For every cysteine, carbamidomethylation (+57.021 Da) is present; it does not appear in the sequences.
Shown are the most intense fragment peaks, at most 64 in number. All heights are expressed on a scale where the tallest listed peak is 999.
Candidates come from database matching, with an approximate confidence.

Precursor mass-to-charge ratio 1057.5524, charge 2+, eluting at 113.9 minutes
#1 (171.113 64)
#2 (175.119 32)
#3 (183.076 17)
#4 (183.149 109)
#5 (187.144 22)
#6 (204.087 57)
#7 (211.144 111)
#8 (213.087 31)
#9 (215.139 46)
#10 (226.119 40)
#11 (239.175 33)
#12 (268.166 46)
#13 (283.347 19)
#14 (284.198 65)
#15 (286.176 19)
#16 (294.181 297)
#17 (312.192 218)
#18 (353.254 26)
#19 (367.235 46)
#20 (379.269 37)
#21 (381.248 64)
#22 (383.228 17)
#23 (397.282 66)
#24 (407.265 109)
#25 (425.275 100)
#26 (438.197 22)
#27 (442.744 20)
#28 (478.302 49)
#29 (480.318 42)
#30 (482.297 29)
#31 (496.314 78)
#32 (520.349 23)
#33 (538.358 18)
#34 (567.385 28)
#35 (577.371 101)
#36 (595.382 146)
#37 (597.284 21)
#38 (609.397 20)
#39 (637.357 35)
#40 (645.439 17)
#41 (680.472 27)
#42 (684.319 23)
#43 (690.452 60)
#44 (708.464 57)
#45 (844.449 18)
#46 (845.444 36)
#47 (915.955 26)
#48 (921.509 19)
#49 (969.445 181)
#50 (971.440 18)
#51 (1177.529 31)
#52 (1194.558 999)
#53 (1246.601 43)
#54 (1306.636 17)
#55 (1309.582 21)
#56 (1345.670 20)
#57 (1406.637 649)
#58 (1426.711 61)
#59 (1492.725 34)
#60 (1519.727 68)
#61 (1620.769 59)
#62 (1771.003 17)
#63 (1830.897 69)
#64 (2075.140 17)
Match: AVLPLTLPDPQPSTSCVYR
Probability correct: 0.99
Runners-up: none in contention
Elemental formula: C94H152N24O29S
Precursor error: +1.2 ppm
Share of listed intensity explained: 78%
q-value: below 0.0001
Species: Dicentrarchus labrax
Neutral mass: 2113.090 Da
Annotation: y1 175.12, y4 597.28, y5 684.32, y8 969.45, y10 1194.56, y11 1309.58, y12 1406.64, y13 1519.73, y14 1620.77, y16 1830.90, y16 2+ 915.96, b2 171.11, b3 284.20, b4 381.25, b6 595.38, b7 708.46, y10-NH3 1177.53, b6-H2O 577.37, b7-H2O 690.45, a4 353.25, a6 567.39, a7 680.47, int. LP-CO 183.15, int. LT-CO 187.14, int. LP 211.14, int. PD 213.09, int. LT 215.14, int. PQ 226.12, int. PLT-H2O 294.18, int. PLT 312.19, int. LPLT 425.28, int. PDPQ 438.20, int. PLTLPD 637.36

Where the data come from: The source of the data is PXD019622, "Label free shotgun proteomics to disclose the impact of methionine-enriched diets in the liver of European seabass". The sample analysed here came from Dicentrarchus labrax. Recorded for this sample: material: liver; time: 85 days of feeding. The protease used was trypsin. The mass spectrometer used for acquisition was Q Exactive.